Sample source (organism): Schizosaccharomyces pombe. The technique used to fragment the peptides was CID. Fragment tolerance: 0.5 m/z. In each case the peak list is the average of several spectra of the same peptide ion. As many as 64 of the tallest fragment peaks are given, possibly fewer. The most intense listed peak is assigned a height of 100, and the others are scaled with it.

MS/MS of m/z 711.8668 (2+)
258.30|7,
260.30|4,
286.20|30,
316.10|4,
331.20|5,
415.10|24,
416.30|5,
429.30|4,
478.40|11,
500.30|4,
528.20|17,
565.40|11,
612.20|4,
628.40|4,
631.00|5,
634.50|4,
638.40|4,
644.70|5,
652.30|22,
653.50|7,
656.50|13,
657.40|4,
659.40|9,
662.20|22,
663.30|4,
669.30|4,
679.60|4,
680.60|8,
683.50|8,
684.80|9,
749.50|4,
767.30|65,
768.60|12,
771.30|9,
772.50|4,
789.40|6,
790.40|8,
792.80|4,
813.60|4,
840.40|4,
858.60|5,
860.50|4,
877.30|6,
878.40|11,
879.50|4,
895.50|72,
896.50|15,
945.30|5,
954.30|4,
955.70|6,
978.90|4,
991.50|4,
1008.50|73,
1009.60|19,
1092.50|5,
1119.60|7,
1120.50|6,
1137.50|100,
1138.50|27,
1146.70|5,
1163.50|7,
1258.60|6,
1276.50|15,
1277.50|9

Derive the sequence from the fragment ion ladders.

The precursor, m/z 711.8668 with charge state 2+, has neutral mass 1421.719 Da.

y ladder (C-terminus first), start = water + proton (19.018):
y? 331.20: +312.18 = a mass that would fit R + R
y? 478.40: +147.20 = F
y? 565.40: +87.00 = S
y? 652.30: +86.90 = S
y? 767.30: +115.00 = D
y? 895.50: +128.20 = K/Q
y? 1008.50: +113.00 = L/I
y? 1137.50: +129.00 = E
Gap between the last y ion and the whole peptide (MH+): 285.23 = a gap (could be E + R, or V + W, in either order)

b series, N-terminal end first, starting from the mass of a proton (1.007):
b2 286.20: +285.19 = a gap (could be E + R, or V + W, in either order)
b3 415.10: +128.90 = E
b4 528.20: +113.10 = L/I
b6 771.30: +243.10 = a gap (could be D + K/Q, or E + N, or G + W, or R + S, in either order)
b8 945.30: +174.00 = a gap (could be A + C, or S + S, in either order)
b9 1092.50: +147.20 = F
b10 1163.50: +71.00 = A
b11 1276.50: +113.00 = L/I
Interval from the last b ion to the full peptide (MH+ less H2O): 128.22 = K/Q

That gives [gap 285.19]EL(K/Q)DSSFAL(K/Q); these steps do not settle the rest. L = Leu or Ile.

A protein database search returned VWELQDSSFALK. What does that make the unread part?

Gap 285.19 -> VW (285.148)
The peptide's calculated mass is 1421.719 Da.

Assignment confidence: 99%
Annotated peaks:
331.20	y3
478.40	y4
565.40	y5
652.30	y6
767.30	y7
895.50	y8
1008.50	y9
1137.50	y10
662.20	y11++
286.20	b2
415.10	b3
528.20	b4
771.30	b6
945.30	b8
1092.50	b9
1163.50	b10
1276.50	b11
877.30	y8-H2O
878.40	y8-NH3
991.50	y9-NH3
1119.60	y10-H2O
638.40	b5-H2O
840.40	b7-H2O
1258.60	b11-H2O
500.30	a4
628.40	a5
416.30	b3 iso1
879.50	y8-NH3 iso1
896.50	y8 iso1
1009.60	y9 iso1
1138.50	y10 iso1
1277.50	b11 iso1